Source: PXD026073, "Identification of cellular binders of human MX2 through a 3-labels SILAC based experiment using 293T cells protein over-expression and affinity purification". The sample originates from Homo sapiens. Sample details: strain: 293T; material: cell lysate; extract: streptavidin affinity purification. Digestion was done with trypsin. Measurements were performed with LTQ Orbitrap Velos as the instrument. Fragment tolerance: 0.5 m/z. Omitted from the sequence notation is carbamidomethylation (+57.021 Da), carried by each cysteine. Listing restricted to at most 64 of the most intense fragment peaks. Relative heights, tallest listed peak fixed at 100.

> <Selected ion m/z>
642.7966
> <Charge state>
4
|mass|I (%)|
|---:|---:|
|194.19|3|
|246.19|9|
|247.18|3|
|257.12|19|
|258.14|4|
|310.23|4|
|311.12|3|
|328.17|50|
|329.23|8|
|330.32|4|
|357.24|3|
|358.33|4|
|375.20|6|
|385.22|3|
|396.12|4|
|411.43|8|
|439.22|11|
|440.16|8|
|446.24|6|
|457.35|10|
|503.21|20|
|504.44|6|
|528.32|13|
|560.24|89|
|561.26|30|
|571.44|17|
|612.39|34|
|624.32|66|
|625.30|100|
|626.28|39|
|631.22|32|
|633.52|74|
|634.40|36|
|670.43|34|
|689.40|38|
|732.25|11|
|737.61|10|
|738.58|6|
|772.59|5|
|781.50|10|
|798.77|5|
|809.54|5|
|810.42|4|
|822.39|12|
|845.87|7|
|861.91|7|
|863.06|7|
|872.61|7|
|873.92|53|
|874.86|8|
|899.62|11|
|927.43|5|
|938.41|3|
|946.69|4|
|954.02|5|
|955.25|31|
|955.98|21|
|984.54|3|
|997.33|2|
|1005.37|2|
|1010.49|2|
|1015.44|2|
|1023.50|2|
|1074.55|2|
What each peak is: 503.21: y4, 560.24: y5, 561.26: y5 M+1, 670.43: b12²⁺
Candidate: TMPSACTLVMCSSVESGLPGRDGR 0.90
PTMs: only the fixed ones
Chemical formula: C102H174N32O37S4
Precursor error: -1.1 ppm
Matched intensity: 17%
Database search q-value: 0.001
From protein: Pulmonary surfactant-associated protein D (SFTPD, P35247)
Location: 30-53
Protein's organism: Homo sapiens